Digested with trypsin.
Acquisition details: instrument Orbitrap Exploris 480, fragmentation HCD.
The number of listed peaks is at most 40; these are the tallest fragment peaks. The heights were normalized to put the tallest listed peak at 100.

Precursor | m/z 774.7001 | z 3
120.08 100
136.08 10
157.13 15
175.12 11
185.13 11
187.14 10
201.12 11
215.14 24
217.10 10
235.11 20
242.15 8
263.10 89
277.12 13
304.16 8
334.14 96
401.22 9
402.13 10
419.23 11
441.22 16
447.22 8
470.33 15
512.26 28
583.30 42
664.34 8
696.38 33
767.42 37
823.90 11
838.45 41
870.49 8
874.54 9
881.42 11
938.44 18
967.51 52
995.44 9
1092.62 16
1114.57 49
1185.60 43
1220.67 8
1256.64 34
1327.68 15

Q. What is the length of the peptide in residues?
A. 22 amino acid residues.

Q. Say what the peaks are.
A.
  175.12 y1 +R
  304.16 y2 +E
  441.22 y3 +H
  512.26 y4 +A
  583.30 y5 +A
  696.38 y6 +L
  767.42 y7 +A
  838.45 y8 +A
  1114.57 y10 +FE
  1185.60 y11 +A
  1256.64 y12 +A
  1327.68 y13 +A
  664.34 y13^2
  823.90 y16^2 +GDF
  881.42 y17^2 +D
  938.44 y18^2 +N
  263.10 b2 +FD
  334.14 b3 +A
  447.22 b4 +L
  235.11 a2
  157.13 int AL-CO
  185.13 int AL
  277.12 int FE
  402.13 int NDGD
  120.08 imm(F)

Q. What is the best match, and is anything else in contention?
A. FDALNDGDFAAAFEAALAAHER
Conf.: high, 99%
Also possible: nothing close

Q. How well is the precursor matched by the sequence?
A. Compared with the calculated m/z (774.6977), the error amounts to +3.1 ppm.

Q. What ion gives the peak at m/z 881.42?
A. The peak at m/z 881.42 is the ion y17^2, which here means the last 17 residues (DGDFAAAFEAALAAHER), charge 2+.

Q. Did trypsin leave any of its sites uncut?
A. No site was missed.

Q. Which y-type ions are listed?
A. y1, y2, y3, y4, y5, y6, y7, y8, y10, y11, y12, y13, y16, y17 and y18.